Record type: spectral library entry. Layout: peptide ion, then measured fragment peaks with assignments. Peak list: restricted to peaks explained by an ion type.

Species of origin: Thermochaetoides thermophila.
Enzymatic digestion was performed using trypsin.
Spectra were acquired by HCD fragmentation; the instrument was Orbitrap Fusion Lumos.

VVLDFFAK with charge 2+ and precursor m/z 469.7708
- 185.165 3 [VL-CO internal]
- 199.144 28 [b2]
- 201.123 2 [y2-NH3]
- 213.159 2 [VL internal]
- 218.150 14 [y2]
- 229.118 5 [LD internal]
- 263.102 3 [DF internal]
- 267.149 4 [FF-CO internal]
- 295.144 6 [FF internal]
- 328.187 3 [VLD internal]
- 365.218 15 [y3]
- 366.180 3 [FFA internal]
- 376.186 15 [LDF internal]
- 410.171 6 [DFF internal]
- 481.207 6 [DFFA internal]
- 495.260 4 [y4-NH3]
- 512.286 23 [y4]
- 523.258 4 [LDFF internal]
- 627.314 20 [y5]
- 740.397 100 [y6]
- 839.465 17 [y7]
Certainty: very high, 99%

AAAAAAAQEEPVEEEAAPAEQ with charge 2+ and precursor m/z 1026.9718
- 201.087 3 [EA internal]
- 214.118 5 [b3]
- 240.134 5 [AAP internal]
- 257.161 2 [a4]
- 258.108 29 [y2-H2O]
- 259.092 4 [y2-NH3]
- 276.119 12 [y2]
- 285.155 9 [b4]
- 298.140 36 [PAE internal]
- 311.171 6 [AAPA internal]
- 326.171 5 [EPV internal]
- 328.198 3 [a5]
- 329.146 2 [y3-H2O]
- 330.129 2 [y3-NH3]
- 347.156 5 [y3]
- 356.193 13 [b5]
- 369.177 4 [EAAP internal]
- 370.125 3 [EEE-H2O internal]
- 387.151 4 [QEE internal]
- 388.135 3 [EEE internal]
- 399.235 3 [a6]
- 426.198 6 [y4-H2O]
- 427.181 2 [y4-NH3]
- 427.229 18 [b6]
- 444.208 100 [y4]
- 455.213 7 [EEPV internal]
- 497.234 2 [y5-H2O]
- 498.267 10 [b7]
- 515.245 14 [y5]
- 584.256 9 [PVEEE internal]
- 626.325 4 [b8]
- 655.293 8 [PVEEEA internal]
- 755.367 10 [b9]
- 884.409 13 [b10]
- 1080.527 3 [b12]
- 1209.570 3 [b13]
- 1538.693 2 [b16]
Certainty: very high, 99%

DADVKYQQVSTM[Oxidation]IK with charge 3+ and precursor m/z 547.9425
- 187.071 65 [b2]
- 187.108 13 [VS internal]
- 228.170 7 [VK internal]
- 260.197 8 [y2]
- 284.088 5 [b3-H2O]
- 292.129 4 [YQ internal]
- 302.098 37 [b3]
- 336.123 7 [STM[Oxidation] internal]
- 343.197 4 [DVK internal]
- 373.172 6 [a4]
- 401.167 7 [b4]
- 402.717 5 [y7-H2O²⁺]
- 407.232 9 [y3]
- 410.696 4 [b7²⁺]
- 420.224 4 [KYQ internal]
- 506.260 10 [DVKY internal]
- 508.280 17 [y4]
- 531.313 35 [y5-CH4SO]
- 577.301 4 [y5-H2O]
- 589.332 9 [y10-CH4SO²⁺]
- 595.312 100 [y5]
- 612.818 8 [y10-NH3²⁺]
- 621.331 35 [y10²⁺]
- 630.382 16 [y6-CH4SO]
- 638.867 5 [y11-CH4SO²⁺]
- 662.353 11 [y11-NH3²⁺]
- 670.865 30 [y11²⁺]
- 674.314 4 [b6-H2O]
- 692.326 6 [b6]
- 694.380 41 [y6]
- 696.380 17 [y12-CH4SO²⁺]
- 719.866 16 [y12-NH3²⁺]
- 728.378 53 [y12²⁺]
- 758.441 5 [y7-CH4SO]
- 805.412 9 [y7-NH3]
- 820.383 15 [b7]
- 822.438 17 [y7]
- 886.498 8 [y8-CH4SO]
- 931.423 5 [b8-NH3]
- 933.471 10 [y8-NH3]
- 948.441 13 [b8]
- 950.495 17 [y8]
- 1049.559 15 [y9-CH4SO]
- 1096.533 8 [y9-NH3]
- 1113.558 33 [y9]
Certainty: very high, 99%